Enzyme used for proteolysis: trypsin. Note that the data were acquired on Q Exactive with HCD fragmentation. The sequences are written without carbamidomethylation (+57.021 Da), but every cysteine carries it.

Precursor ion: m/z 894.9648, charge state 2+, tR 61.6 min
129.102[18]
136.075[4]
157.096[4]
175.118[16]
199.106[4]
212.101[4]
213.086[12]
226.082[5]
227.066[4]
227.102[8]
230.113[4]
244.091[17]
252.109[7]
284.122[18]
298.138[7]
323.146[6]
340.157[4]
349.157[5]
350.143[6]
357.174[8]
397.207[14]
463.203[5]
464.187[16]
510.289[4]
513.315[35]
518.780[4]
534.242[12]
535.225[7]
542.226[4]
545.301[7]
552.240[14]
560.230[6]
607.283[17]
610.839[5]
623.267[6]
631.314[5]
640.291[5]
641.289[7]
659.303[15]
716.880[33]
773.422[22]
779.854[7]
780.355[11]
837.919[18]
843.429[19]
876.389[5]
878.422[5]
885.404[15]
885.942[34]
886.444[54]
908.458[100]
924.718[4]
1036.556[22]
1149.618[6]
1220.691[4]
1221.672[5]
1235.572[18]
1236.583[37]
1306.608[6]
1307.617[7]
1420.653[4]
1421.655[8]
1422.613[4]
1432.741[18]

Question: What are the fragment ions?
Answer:
175.12,y_1
213.09,int. PD
226.08,b_2-H2O
227.07,b_2-NH3
244.09,b_2
284.12,int. PDA
357.17,b_3
397.21,int. LPDA
518.78,y_8^2
545.30,y_4
610.84,y_10^2
623.27,b_6-NH3
640.29,b_6
716.88,y_12^2
773.42,y_13^2
886.44,precursor-NH3^2
908.46,y_7
1036.56,y_8
1149.62,y_9
1220.69,y_10
1432.74,y_12

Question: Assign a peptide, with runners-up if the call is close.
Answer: QDLPDALKPHEIQER (99%)
Likely also present: QTHNAPAMTLDAEMTR [z=2] - b_2 230.11, y_5 607.28, y_11 1235.57, y_12 1306.61, y_13 1420.65